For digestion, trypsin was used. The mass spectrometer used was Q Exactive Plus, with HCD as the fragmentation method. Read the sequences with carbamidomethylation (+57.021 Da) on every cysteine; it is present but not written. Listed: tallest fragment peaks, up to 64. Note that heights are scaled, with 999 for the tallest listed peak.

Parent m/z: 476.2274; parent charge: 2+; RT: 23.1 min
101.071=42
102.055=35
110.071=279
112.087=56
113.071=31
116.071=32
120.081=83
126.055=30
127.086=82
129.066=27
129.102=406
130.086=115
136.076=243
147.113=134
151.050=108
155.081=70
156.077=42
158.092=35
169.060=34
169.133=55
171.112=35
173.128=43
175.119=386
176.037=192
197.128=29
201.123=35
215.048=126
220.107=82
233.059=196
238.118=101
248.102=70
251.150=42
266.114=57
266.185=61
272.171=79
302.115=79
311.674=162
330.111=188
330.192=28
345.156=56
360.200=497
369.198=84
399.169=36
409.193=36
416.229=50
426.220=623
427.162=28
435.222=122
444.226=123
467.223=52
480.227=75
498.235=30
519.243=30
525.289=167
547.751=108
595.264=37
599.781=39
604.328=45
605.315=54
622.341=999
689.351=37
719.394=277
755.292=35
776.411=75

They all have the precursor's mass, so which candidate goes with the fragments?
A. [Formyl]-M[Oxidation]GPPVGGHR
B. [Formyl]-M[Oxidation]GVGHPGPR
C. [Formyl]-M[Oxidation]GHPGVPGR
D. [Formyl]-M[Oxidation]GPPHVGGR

Choice A ([Formyl]-M[Oxidation]GPPVGGHR).

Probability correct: 90%
Peak identities:
- immonium H, 110.071
- immonium R-NH3, 112.087
- int. GP-CO, 127.086
- int. GP, 155.081
- y1-NH3+, 158.092
- b2-CH4SO+, 169.060
- int. PV-CO, 169.133
- y1+, 175.119
- b1+, 176.037
- int. PV, 197.128
- b2-H2O+, 215.048
- b2+, 233.059
- b3-CH4SO+, 266.114
- a3+, 302.115
- y6++, 311.674
- b3+, 330.111
- y7++, 360.200
- y3+, 369.198
- a4+, 399.169
- y4-NH3+, 409.193
- y4+, 426.220
- b4+, 427.162
- precursor-CH4SO++, 444.226
- precursor-H2O++, 467.223
- y5+, 525.289
- y6-NH3+, 605.315
- y6+, 622.341
- y7+, 719.394
- y8+, 776.411